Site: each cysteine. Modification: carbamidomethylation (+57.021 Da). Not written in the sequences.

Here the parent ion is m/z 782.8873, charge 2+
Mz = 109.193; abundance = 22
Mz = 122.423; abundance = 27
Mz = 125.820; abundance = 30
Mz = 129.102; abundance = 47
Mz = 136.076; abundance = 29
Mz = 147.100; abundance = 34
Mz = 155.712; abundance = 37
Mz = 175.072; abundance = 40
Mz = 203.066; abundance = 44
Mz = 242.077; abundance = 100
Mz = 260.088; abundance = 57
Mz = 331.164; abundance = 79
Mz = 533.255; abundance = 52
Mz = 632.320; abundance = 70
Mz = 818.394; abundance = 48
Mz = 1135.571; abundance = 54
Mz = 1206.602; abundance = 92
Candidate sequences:
1. DSGVAGLFWVQEEK: firm
Molecular formula: C71H105N17O23 | Explained intensity: 70% | Bond coverage: 7 of 13 | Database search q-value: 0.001 | Measured neutral mass: 1563.760 Da | Order not shown by the fragments: D1-S2, G6-F8, Q11-K14
Peaks accounted for: 129.102 y1-H2O, 175.072 a2, 203.066 b2, 242.077 b3-H2O, 260.088 b3, 533.255 y4, 632.320 y5, 818.394 y6, 1135.571 y9, 1206.602 y10

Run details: In terms of species, the sample is from Xenopus laevis. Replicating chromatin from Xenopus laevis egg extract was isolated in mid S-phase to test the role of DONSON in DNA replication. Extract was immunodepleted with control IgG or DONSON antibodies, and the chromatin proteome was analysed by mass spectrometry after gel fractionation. The sample: material: egg extract replicating chromatin; fraction: band 04. For digestion, trypsin was used. Instrument of acquisition: Orbitrap Fusion Lumos.